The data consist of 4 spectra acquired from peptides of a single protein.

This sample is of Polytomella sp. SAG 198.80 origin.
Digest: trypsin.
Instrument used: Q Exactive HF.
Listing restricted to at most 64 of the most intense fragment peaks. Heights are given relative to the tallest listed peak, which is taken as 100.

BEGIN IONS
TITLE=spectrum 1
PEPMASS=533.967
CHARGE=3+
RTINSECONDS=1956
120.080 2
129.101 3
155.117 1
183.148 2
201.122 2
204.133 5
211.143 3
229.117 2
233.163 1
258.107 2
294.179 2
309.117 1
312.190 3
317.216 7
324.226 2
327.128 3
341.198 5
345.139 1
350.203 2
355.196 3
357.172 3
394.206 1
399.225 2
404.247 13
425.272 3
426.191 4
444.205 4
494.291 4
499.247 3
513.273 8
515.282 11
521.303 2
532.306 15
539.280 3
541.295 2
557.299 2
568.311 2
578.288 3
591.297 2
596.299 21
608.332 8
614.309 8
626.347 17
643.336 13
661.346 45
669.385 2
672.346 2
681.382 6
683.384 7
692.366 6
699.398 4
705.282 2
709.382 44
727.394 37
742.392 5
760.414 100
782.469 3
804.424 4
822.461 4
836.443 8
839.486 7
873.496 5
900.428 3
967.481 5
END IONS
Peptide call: IPLTSNTIVEQSLGK - confident
Fragment matches: y2+ (204.133) | y3+ (317.216) | y4+ (404.247) | y5+ (532.306) | y6+ (661.346) | y7+ (760.414) | y8+ (873.496) | b2+ (211.143) | b3+ (324.226) | b4+ (425.272) | b6+ (626.347) | b7+ (727.394) | y1-H2O+ (129.101) | y5-NH3+ (515.282) | y6-H2O+ (643.336) | b5-H2O+ (494.291) | b6-H2O+ (608.332) | b7-H2O+ (709.382) | b8-H2O+ (822.461) | a2+ (183.148) | a7+ (699.398) | internal-SL (201.122) | internal-VE (229.117) | internal-EQ (258.107) | internal-PLT-H2O (294.179) | internal-PLT (312.190) | internal-EQS-H2O (327.128) | internal-EQS (345.139) | internal-VEQ (357.172) | internal-VEQS (444.205) | internal-PLTSNT (614.309)

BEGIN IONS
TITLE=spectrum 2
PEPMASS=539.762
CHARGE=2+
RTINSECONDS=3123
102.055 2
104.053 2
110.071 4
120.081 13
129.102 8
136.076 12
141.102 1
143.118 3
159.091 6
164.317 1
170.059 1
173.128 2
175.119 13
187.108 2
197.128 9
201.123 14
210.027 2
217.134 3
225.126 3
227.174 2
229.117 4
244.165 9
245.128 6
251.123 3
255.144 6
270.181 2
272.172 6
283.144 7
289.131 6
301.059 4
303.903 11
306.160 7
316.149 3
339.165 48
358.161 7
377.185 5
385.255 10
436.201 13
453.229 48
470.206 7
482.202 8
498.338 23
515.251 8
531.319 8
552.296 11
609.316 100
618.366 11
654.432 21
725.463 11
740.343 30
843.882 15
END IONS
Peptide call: (pyro)-QLNMGVFMR - confident
Fragment matches: y1+ (175.119) | y2+ (306.160) | y3+ (453.229) | y4+ (552.296) | y5+ (609.316) | b2+ (225.126) | b3+ (339.165) | b4+ (470.206) | y2-NH3+ (289.131) | y3-NH3+ (436.201) | a2+ (197.128) | imm. M (104.053) | imm. F (120.081)

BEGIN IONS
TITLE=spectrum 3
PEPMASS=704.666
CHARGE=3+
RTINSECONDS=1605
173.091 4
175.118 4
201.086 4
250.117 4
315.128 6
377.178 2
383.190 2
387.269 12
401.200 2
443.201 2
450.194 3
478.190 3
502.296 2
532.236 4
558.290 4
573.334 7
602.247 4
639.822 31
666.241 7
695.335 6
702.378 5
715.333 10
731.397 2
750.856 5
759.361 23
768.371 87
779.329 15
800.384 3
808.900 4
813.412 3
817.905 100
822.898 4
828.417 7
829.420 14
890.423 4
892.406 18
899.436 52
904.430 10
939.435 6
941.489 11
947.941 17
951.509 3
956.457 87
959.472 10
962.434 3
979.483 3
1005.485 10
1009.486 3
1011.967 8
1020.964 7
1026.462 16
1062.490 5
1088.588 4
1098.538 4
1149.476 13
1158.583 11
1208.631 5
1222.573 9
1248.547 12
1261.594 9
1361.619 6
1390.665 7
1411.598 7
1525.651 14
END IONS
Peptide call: AENYVQEYREQEADLVR - confident
Fragment matches: y1+ (175.118) | y3+ (387.269) | y4+ (502.296) | y5+ (573.334) | y6+ (702.378) | y8+ (959.472) | y9++ (558.290) | y10++ (639.822) | y12++ (768.371) | y13++ (817.905) | y14++ (899.436) | y15++ (956.457) | b2+ (201.086) | b3+ (315.128) | b4+ (478.190) | y7-NH3+ (813.412) | y9-NH3+ (1098.538) | y11-H2O++ (695.335) | y12-H2O++ (759.361) | y13-H2O++ (808.900) | y14-H2O++ (890.423) | y15-NH3++ (947.941) | y16-H2O++ (1011.967) | a2+ (173.091) | a4+ (450.194) | internal-NYV (377.178)

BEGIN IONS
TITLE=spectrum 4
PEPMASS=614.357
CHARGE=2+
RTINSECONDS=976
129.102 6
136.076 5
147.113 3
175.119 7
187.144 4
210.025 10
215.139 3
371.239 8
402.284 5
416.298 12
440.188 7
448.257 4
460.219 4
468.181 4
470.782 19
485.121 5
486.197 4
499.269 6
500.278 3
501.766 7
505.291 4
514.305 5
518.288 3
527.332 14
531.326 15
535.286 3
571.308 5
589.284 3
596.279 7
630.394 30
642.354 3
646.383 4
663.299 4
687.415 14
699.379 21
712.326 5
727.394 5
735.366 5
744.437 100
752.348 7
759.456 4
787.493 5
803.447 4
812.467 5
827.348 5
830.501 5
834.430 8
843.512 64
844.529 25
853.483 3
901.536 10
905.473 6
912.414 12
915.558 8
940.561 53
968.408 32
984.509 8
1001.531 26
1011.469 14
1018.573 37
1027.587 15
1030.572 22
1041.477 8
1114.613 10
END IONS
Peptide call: LSSPVGGLDVKR - confident
Fragment matches: y1+ (175.119) | y3+ (402.284) | y5+ (630.394) | y6+ (687.415) | y7+ (744.437) | y8+ (843.512) | y9+ (940.561) | y9++ (470.782) | y10+ (1027.587) | y10++ (514.305) | y11+ (1114.613) | y4-NH3+ (500.278) | y10-H2O++ (505.291) | b11-H2O++ (518.288)

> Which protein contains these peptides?
60S ribosomal protein L7 (PPAR00522_LOCUS6996, A0A7S0YHE6, Polytomella parva).

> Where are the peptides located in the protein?
AENYVQEYREQEADLVR (45-61), QLNMGVFMR (107-115), IPLTSNTIVEQSLGK (158-172), LSSPVGGLDVKR (204-215).

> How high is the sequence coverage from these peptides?
Coverage by residue: 53 of 239 (22%).